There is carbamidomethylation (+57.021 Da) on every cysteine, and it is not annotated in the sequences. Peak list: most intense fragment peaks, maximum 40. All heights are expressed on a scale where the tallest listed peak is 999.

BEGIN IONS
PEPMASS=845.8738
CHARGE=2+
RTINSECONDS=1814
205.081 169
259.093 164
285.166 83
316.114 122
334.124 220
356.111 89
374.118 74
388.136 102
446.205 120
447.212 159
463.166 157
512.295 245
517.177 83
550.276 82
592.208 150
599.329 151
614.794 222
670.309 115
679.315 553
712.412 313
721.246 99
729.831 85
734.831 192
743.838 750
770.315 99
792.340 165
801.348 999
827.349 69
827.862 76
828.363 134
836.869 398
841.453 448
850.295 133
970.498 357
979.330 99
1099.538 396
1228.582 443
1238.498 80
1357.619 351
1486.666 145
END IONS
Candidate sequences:
#1 RQGGLSLEEEEEEDA - 0.99
Mods: none; Calculated mass: 1689.7330 Da; Error: +0.1 ppm; Matched intensity: 91%; Bond coverage: 11 of 14; Measured neutral mass: 1689.733 Da
Peak identities: [(205.08, "y2"), (259.09, "internal-EE"), (285.17, "b2"), (316.11, "y3-H2O"), (334.12, "y3"), (356.11, "internal-EED-H2O"), (374.12, "internal-EED"), (388.14, "internal-EEE"), (463.17, "y4"), (512.30, "b5"), (517.18, "internal-EEEE"), (550.28, "b10^2"), (592.21, "y5"), (599.33, "b6"), (614.79, "b11^2"), (670.31, "b12-H2O^2"), (679.32, "b12^2"), (712.41, "b7"), (721.25, "y6"), (734.83, "b13-H2O^2"), (743.84, "b13^2"), (792.34, "b14-H2O^2"), (801.35, "b14^2"), (836.87, "parent-H2O^2"), (841.45, "b8"), (850.30, "y7"), (970.50, "b9"), (979.33, "y8"), (1099.54, "b10"), (1228.58, "b11"), (1357.62, "b12"), (1486.67, "b13")]

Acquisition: Recorded for this sample: run type: standard. Dissociation method: HCD. The peptides are synthetic standards.